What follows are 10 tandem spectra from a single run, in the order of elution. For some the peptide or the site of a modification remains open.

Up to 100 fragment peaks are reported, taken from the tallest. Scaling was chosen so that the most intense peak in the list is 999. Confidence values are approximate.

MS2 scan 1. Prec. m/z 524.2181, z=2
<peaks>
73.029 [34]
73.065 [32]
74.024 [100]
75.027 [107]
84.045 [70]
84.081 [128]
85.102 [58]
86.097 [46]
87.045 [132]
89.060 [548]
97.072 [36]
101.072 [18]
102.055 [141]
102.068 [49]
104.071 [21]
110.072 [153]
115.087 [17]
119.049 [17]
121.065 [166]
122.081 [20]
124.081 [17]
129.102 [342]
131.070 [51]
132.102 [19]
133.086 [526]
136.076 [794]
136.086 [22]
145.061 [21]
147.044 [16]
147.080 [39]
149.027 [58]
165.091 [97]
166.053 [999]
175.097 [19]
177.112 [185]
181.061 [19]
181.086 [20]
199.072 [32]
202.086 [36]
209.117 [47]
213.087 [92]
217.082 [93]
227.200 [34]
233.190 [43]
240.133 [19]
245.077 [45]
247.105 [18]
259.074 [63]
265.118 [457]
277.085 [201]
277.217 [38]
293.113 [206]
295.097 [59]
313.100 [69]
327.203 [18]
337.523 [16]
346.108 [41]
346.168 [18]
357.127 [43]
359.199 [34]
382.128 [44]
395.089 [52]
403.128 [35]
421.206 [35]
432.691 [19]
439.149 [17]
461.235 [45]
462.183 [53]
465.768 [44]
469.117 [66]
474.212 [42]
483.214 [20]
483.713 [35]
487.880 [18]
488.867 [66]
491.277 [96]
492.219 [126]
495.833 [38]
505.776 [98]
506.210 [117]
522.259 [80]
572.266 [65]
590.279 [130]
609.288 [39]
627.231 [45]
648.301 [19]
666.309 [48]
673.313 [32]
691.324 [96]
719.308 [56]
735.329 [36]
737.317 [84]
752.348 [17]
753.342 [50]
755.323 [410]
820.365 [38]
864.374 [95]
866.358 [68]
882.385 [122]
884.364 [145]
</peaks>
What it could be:
1. YEKTSGSEM[Oxidation] [confident]
PTMs: oxidation on M9
Molecular formula: C42H66N10O19S
Precursor error: -0.9 ppm
Explained intensity: 51%
Identified fragments: 166.05 = y1+ | 136.08 = immonium Y | 265.12 = a2+ | 755.32 = y7+ | 293.11 = b2+ | 277.09 = y2-H2O+ | 884.36 = y8+ | 102.06 = immonium E | 84.08 = immonium K-NH3 | 492.22 = parent-CH4SO++ | 882.39 = b8+ | 691.32 = y7-CH4SO+ | 864.37 = b8-H2O+ | 217.08 = SE internal | 737.32 = y7-H2O+ | 522.26 = b4+ | 84.05 = immonium E-H2O | 866.36 = y8-H2O+ | 295.10 = y2+ | 462.18 = y5-CH4SO+ | 753.34 = b7+ | 666.31 = b6+ | 627.23 = y6+ | 382.13 = y3+ | 609.29 = b5+ | 820.37 = y8-CH4SO+ | 735.33 = b7-H2O+ | 421.21 = b3+ | 199.07 = SE-H2O internal | 145.06 = SG internal | 432.69 = b8-H2O++ | 648.30 = b6-H2O+ | 439.15 = y4+

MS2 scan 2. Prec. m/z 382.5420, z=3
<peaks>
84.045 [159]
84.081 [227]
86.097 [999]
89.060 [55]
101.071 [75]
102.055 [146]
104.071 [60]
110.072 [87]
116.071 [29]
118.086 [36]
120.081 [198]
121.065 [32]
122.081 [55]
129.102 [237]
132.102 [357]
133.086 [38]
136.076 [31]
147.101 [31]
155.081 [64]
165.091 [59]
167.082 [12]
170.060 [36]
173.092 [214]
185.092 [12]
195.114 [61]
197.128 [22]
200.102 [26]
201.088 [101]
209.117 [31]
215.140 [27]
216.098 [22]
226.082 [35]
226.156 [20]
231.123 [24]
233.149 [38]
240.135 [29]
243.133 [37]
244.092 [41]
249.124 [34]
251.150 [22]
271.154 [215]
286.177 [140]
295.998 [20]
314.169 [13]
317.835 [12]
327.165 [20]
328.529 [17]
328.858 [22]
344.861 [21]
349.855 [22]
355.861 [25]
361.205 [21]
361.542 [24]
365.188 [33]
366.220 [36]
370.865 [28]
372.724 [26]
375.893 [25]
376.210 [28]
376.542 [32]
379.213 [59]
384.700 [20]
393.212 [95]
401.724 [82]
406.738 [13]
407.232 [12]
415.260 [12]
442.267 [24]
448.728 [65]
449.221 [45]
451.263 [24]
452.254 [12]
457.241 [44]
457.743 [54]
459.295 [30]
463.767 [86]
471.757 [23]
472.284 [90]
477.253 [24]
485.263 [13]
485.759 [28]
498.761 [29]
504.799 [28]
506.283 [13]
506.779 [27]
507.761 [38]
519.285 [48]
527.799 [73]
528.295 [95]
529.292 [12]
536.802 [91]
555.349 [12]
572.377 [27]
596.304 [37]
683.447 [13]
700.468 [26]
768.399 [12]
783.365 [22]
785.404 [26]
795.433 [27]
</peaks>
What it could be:
1. KEREEIQTL [likely]
Identified fragments: 86.10 = immonium L/I | 132.10 = y1+ | 84.08 = immonium K-NH3 | 84.05 = immonium E-H2O | 102.06 = immonium E | 393.21 = b6++ | 101.07 = immonium Q | 448.73 = b7-NH3++ | 457.24 = b7++ | 233.15 = y2+ | 507.76 = b8++ | 121.07 = b2-NH3++ | 376.54 = parent-H2O+++ | 240.14 = b2-H2O+ | 498.76 = b8-H2O++ | 215.14 = y2-H2O+ | 361.21 = y3+ | 384.70 = b6-NH3++

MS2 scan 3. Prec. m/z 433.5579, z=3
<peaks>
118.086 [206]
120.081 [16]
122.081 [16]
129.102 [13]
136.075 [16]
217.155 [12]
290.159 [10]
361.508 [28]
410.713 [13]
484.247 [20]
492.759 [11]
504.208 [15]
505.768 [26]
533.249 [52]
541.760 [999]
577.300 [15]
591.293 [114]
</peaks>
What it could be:
1. RERHPGSFDVV [confident]
PTMs: none
Molecular formula: C56H87N19O17
Precursor error: -0.7 ppm
Explained intensity: 92%
Identified fragments: 541.76 = b9++ | 118.09 = y1+ | 591.29 = b10++ | 533.25 = b9-NH3++ | 484.25 = b8++ | 120.08 = immonium F | 504.21 = PGSFD internal | 410.71 = b7++ | 217.16 = y2+ | 290.16 = b4++

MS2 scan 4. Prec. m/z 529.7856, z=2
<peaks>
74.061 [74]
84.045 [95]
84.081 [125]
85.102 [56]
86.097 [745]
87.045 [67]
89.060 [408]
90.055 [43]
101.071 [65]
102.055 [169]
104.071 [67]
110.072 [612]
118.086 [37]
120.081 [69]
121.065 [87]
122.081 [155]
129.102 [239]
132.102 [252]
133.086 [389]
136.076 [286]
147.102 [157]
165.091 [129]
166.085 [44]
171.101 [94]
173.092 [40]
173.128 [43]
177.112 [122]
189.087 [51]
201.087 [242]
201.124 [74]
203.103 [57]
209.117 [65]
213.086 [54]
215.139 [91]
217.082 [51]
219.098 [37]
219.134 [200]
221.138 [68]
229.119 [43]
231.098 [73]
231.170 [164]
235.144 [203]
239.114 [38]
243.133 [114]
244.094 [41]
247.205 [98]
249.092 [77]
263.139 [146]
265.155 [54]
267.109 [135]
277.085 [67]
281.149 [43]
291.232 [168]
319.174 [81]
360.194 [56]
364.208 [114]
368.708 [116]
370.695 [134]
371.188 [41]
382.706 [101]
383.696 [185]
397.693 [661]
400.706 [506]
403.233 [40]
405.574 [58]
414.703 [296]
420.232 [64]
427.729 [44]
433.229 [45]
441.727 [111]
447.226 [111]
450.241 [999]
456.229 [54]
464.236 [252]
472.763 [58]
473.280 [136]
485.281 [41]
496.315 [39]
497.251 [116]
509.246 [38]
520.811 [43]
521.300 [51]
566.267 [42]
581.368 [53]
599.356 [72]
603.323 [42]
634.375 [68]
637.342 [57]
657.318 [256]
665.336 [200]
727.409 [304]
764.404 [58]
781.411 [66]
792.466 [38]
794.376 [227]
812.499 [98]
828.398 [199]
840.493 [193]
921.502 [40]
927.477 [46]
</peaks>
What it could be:
1. HENKGVYVL [confident]
PTMs: none
Molecular formula: C48H75N13O14
Precursor error: +0.9 ppm
Explained intensity: 27%
Identified fragments: 86.10 = immonium L/I | 110.07 = immonium H | 414.70 = b7++ | 136.08 = immonium Y | 464.24 = b8++ | 132.10 = y1+ | 665.34 = b6+ | 828.40 = b7+ | 102.06 = immonium E | 231.17 = y2+ | 267.11 = b2+ | 84.08 = immonium K-NH3 | 84.05 = immonium E-H2O | 637.34 = a6+ | 566.27 = b5+ | 921.50 = y8+ | 509.25 = b4+ | 792.47 = y7+ | 239.11 = a2+

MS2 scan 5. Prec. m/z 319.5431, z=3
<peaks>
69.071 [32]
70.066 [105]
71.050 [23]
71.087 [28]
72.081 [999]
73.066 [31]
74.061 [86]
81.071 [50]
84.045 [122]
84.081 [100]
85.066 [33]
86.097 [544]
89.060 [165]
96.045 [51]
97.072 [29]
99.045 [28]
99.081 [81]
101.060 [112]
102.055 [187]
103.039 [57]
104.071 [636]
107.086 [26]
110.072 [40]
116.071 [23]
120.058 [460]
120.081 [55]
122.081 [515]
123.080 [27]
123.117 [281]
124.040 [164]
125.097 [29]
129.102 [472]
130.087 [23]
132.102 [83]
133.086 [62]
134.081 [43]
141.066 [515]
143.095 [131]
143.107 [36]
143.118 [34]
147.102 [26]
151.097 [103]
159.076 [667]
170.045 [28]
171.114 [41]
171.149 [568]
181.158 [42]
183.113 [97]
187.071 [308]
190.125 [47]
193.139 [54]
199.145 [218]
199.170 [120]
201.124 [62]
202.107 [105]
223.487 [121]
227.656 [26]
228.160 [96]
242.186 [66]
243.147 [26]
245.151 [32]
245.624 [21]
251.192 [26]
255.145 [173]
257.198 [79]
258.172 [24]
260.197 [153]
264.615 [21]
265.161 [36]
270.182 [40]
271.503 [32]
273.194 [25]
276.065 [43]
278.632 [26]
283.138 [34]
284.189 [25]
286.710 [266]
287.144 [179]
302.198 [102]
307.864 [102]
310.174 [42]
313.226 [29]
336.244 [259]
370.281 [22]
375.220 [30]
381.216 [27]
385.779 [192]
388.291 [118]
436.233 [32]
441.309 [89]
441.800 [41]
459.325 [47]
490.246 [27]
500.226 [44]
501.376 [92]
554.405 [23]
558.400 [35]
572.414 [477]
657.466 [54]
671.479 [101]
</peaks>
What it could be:
1. GEVVALKKI [probable]
2. GEVVAIKKI [unlikely]
I/L variants: identical fragment masses.
PTMs: none
Molecular formula: C44H81N11O12
Precursor error: +0.9 ppm
Explained intensity: 39%
Identified fragments (best match): 72.08 = immonium V | 159.08 = a2+ | 86.10 = immonium L/I | 572.41 = y5+ | 187.07 = b2+ | 286.71 = y5++ | 336.24 = y6++ | 385.78 = y7++ | 102.06 = immonium E | 260.20 = y2+ | 84.05 = immonium E-H2O | 388.29 = y3+ | 671.48 = y6+ | 84.08 = immonium K-NH3 | 501.38 = y4+ | 132.10 = y1+ | 242.19 = y2-H2O+ | 270.18 = VVA internal | 313.23 = ALK internal | 251.19 = y4++ | 370.28 = y3-H2O+

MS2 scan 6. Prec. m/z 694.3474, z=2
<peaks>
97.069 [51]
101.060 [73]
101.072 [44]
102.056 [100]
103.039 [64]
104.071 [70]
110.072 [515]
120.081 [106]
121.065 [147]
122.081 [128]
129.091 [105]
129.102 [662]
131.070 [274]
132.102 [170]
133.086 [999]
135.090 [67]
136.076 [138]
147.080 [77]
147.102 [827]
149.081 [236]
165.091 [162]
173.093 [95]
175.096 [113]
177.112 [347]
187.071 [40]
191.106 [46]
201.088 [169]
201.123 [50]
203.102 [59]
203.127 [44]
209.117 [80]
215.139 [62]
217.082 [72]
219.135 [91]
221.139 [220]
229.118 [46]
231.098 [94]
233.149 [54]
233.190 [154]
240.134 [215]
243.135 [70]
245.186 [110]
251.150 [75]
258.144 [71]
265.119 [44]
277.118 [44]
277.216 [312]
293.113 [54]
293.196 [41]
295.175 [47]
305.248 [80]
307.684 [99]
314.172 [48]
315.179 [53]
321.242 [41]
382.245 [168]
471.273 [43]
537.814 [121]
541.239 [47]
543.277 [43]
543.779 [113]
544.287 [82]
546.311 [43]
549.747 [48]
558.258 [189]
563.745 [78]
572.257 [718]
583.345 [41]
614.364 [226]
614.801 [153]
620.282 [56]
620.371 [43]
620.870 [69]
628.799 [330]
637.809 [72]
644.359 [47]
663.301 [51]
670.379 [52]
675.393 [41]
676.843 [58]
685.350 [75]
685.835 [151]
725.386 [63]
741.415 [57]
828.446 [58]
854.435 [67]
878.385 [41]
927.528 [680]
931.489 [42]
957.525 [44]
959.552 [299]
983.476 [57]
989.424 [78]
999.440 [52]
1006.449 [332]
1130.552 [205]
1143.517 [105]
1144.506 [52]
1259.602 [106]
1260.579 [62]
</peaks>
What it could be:
1. KEFEENTQHLL [confident]
PTMs: none
Molecular formula: C61H94N16O21
Precursor error: +1.7 ppm
Explained intensity: 29%
Identified fragments: 572.26 = b9++ | 110.07 = immonium H | 1006.45 = b8+ | 628.80 = b10++ | 240.13 = b2-H2O+ | 1130.55 = y9+ | 132.10 = y1+ | 382.25 = y3+ | 685.84 = parent-NH3++ | 245.19 = y2+ | 120.08 = immonium F | 1259.60 = y10+ | 1143.52 = b9+ | 102.06 = immonium E | 989.42 = b8-NH3+ | 563.75 = b9-NH3++ | 685.35 = parent-H2O++ | 258.14 = b2+ | 854.44 = y7+ | 725.39 = y6+ | 983.48 = y8+ | 620.28 = b10-NH3++ | 663.30 = b5+ | 101.07 = immonium Q | 878.39 = b7+

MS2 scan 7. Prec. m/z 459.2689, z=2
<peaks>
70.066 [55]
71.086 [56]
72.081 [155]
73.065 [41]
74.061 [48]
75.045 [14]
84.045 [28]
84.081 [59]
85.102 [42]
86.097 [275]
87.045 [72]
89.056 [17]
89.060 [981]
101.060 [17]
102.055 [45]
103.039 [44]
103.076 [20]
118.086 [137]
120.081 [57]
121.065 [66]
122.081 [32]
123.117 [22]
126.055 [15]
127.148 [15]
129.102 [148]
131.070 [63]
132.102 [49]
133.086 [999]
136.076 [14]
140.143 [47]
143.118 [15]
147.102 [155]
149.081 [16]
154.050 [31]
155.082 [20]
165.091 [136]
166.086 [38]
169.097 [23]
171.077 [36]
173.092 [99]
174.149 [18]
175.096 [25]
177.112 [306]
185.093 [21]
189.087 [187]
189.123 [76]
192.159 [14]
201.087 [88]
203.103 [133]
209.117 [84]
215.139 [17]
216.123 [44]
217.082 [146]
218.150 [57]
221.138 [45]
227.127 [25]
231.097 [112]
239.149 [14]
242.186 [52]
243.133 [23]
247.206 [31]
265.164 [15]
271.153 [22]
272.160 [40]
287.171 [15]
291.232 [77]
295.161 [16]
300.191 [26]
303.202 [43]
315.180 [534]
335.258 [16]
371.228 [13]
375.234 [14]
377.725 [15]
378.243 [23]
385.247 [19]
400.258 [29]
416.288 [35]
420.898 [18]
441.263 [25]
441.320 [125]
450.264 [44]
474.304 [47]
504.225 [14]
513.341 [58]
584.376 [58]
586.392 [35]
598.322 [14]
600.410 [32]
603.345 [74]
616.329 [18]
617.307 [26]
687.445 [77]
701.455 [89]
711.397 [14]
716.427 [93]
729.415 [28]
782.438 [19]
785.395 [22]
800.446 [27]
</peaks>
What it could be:
1. TETGILKGV [likely]
2. SETGKLLAV [unlikely]
More than one peptide fits the precursor and some of the fragments.
Identified fragments (best match): 86.10 = immonium L/I | 72.08 = immonium V | 118.09 = y1+ | 203.10 = a2+ | 231.10 = b2+ | 687.45 = y7+ | 84.08 = immonium K-NH3 | 74.06 = a1+ | 102.06 = immonium E | 450.26 = parent-H2O++ | 303.20 = y3+ | 586.39 = y6+ | 416.29 = y4+ | 84.05 = immonium E-H2O | 800.45 = b8+ | 782.44 = b8-H2O+

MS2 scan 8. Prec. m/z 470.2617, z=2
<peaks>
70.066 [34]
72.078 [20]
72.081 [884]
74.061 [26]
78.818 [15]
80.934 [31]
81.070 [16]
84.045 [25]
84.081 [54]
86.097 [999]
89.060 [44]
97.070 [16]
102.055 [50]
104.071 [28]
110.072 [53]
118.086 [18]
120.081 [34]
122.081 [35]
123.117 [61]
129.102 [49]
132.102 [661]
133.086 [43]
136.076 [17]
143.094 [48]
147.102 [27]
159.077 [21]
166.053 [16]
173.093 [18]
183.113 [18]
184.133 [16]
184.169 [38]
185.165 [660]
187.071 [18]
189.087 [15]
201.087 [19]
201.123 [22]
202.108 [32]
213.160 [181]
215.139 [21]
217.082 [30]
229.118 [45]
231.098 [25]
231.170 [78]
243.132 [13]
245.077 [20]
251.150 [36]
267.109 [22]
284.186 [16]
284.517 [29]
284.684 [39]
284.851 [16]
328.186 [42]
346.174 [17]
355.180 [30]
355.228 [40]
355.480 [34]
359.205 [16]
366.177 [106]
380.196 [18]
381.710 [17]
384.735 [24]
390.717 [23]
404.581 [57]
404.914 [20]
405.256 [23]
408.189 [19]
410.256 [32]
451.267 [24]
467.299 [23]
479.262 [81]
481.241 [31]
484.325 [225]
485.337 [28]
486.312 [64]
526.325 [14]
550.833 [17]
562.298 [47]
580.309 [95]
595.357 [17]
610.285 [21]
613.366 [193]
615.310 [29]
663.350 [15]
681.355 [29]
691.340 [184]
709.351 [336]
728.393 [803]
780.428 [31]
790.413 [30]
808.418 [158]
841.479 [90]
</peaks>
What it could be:
1. VEHLTEVL [confident]
PTMs: none
Molecular formula: C42H70N10O14
Precursor error: +1.6 ppm
Explained intensity: 55%
Identified fragments: 86.10 = immonium L/I | 72.08 = immonium V | 132.10 = y1+ | 709.35 = b6+ | 691.34 = b6-H2O+ | 213.16 = y2-H2O+ | 808.42 = b7+ | 366.18 = b3+ | 580.31 = b5+ | 479.26 = b4+ | 231.17 = y2+ | 110.07 = immonium H | 102.06 = immonium E | 562.30 = b5-H2O+ | 229.12 = b2+ | 251.15 = HL internal | 780.43 = a7+ | 481.24 = EHLT internal | 790.41 = b7-H2O+ | 355.18 = b6++ | 681.36 = a6+ | 74.06 = immonium T | 231.10 = TE internal | 84.05 = immonium E-H2O | 451.27 = a4+ | 267.11 = EH internal | 201.12 = a2+ | 215.14 = LT internal | 346.17 = b6-H2O++

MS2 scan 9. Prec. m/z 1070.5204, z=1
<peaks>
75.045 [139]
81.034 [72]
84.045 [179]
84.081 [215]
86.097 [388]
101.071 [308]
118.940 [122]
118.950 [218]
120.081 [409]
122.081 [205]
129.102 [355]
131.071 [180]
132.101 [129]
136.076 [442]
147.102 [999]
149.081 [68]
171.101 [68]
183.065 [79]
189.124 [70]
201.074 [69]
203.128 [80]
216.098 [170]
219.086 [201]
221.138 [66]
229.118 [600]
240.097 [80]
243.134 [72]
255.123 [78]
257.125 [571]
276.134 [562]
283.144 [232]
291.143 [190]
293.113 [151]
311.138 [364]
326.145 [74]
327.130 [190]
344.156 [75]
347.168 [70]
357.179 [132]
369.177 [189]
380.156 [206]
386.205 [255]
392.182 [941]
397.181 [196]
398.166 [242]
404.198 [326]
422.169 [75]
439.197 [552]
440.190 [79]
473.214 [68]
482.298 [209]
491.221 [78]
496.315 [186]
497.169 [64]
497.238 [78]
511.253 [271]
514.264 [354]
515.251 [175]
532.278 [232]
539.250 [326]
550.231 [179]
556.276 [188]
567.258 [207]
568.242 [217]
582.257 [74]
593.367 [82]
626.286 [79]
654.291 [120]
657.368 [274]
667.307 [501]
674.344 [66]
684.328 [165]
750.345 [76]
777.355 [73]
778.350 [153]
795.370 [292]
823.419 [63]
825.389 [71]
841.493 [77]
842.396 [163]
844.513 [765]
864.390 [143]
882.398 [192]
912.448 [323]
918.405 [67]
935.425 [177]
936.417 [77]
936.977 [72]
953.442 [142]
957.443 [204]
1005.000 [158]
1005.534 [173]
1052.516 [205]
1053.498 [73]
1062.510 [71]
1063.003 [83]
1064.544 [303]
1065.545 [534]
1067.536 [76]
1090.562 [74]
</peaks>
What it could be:
1. VEYFQQSAV [confident]
PTMs: none
Molecular formula: C49H71N11O16
Precursor error: +4.8 ppm
Explained intensity: 38%
Identified fragments: 392.18 = b3+ | 229.12 = b2+ | 439.20 = YFQ internal | 667.31 = b5+ | 136.08 = immonium Y | 120.08 = immonium F | 514.26 = y5-H2O+ | 539.25 = b4+ | 101.07 = immonium Q | 795.37 = b6+ | 511.25 = a4+ | 386.21 = y4-H2O+ | 532.28 = y5+ | 568.24 = EYFQ internal | 567.26 = YFQQ internal | 1052.52 = parent-H2O+ | 882.40 = b7+ | 84.05 = immonium E-H2O | 935.43 = b8-H2O+ | 515.25 = y5-NH3+ | 842.40 = y7+ | 778.35 = b6-NH3+ | 864.39 = b7-H2O+ | 953.44 = b8+ | 936.42 = b8-NH3+ | 344.16 = QQS internal | 326.15 = QQS-H2O internal | 777.36 = b6-H2O+ | 1053.50 = parent-NH3+ | 825.39 = y7-NH3+ | 189.12 = y2+

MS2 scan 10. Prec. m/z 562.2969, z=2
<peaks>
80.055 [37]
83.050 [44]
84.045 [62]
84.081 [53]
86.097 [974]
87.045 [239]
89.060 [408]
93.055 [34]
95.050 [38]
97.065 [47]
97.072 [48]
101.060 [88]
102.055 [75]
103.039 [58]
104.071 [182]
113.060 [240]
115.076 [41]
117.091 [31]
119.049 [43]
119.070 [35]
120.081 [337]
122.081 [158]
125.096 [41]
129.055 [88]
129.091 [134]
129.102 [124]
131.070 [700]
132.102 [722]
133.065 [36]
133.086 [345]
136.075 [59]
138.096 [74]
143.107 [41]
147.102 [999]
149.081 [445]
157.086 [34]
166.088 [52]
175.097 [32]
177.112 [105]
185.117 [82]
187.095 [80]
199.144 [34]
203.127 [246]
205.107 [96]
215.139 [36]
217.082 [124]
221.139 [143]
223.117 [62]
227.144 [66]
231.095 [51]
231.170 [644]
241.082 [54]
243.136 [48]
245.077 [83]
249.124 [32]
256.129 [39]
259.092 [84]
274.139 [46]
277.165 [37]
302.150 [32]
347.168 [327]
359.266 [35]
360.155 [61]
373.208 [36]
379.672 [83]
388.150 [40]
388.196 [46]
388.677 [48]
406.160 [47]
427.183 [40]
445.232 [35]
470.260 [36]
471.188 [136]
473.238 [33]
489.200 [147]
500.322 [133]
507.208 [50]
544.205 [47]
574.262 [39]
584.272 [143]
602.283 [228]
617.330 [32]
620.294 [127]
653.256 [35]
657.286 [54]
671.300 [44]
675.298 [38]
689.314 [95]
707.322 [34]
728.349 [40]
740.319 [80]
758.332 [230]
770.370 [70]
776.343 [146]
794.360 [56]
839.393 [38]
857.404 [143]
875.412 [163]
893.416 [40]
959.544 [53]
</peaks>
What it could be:
1. EEFTLSSVVL [confident]
PTMs: none
Molecular formula: C51H82N10O18
Precursor error: -1.4 ppm
Explained intensity: 34%
Identified fragments: 86.10 = immonium L/I | 132.10 = y1+ | 231.17 = y2+ | 120.08 = immonium F | 602.28 = b5-H2O+ | 875.41 = b8-H2O+ | 489.20 = b4-H2O+ | 776.34 = b7-H2O+ | 620.29 = b5+ | 689.31 = b6-H2O+ | 259.09 = b2+ | 102.06 = a1+ | 84.05 = immonium E-H2O | 794.36 = b7+ | 241.08 = b2-H2O+ | 231.10 = a2+ | 507.21 = b4+ | 406.16 = b3+ | 274.14 = SSV internal | 893.42 = b8+ | 388.15 = b3-H2O+ | 256.13 = SSV-H2O internal | 373.21 = SSVV internal | 707.32 = b6+

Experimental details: Source species: Homo sapiens. Experimental condition: strain: HMy2.C1R transfected with HLA-B*40:02; material: B lymphoblastoid cells; extract: HLA class I-bound peptides (W6/32 immunoaffinity, acid elution). Protease: none. Fragmentation: HCD; instrument: Q Exactive.